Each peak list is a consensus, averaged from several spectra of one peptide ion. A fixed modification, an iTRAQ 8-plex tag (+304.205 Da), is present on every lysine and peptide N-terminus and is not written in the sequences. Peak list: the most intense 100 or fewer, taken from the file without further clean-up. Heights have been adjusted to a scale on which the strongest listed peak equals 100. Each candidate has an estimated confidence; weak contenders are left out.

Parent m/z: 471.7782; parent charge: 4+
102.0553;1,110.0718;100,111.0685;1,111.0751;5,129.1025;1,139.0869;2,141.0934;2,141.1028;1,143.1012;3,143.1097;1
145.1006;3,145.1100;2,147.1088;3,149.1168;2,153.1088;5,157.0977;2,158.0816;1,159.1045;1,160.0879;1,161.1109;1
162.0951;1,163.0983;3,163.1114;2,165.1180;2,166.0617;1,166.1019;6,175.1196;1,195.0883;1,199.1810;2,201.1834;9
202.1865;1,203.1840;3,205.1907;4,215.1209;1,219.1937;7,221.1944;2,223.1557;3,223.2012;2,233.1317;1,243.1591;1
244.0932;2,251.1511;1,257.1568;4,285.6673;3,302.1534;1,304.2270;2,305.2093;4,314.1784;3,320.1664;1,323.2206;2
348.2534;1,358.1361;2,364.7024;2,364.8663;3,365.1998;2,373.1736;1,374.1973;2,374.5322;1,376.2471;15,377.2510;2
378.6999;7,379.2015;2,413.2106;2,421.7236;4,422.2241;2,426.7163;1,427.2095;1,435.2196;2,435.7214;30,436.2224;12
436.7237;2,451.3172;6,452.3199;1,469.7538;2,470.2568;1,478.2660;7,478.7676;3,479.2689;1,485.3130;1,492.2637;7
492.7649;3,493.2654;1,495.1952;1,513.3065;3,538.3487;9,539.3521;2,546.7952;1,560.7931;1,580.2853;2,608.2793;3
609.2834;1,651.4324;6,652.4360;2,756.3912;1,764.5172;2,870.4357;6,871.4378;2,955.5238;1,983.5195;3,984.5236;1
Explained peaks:
Imm-H: 110.0718
b6^2: 435.7214
b1: 376.2471
b6^2 M+1: 436.2224
y2: 538.3487
b7^2: 492.2637
b5^2: 378.6999
b6: 870.4357
y3: 651.4324
y1: 451.3172
Imm-H M+1: 111.0751
b2^2: 257.1568
tag ion: 305.2093
b7^2 M+1: 492.7649
internal-IH-CO: 223.1557
b2: 513.3065
b4^2: 314.1784
b7: 983.5195
b3^2: 285.6673
b6^2 M+2: 436.7237
b6 M+1: 871.4378
internal-EN: 244.0932
y2 M+1: 539.3521
b5^2 M+1: 379.2015
b1 M+1: 377.2510
y3 M+1: 652.4360
y4: 764.5172
internal-GGEN: 358.1361
b8^3: 374.1973
internal-IH: 251.1511
b6-NH3^2: 427.2095
a1: 348.2534
b7 M+1: 984.5236
a7: 955.5238
b6-H2O^2: 426.7163
a2: 485.3130
b5: 756.3912
b8^2: 560.7931
y1 M+1: 452.3199
internal-HG: 195.0883
b7^2 M+2: 493.2654
b8^3 M+1: 374.5322
Imm-E: 102.0553
Plausible peptides:
1. AHGGENIHIISK	very high
Mods: only the fixed ones | Elemental formula: C69[13C]14H138N24[15N]2O23 | Species: Escherichia coli

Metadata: The sample is from Escherichia coli. Fragmentation = HCD.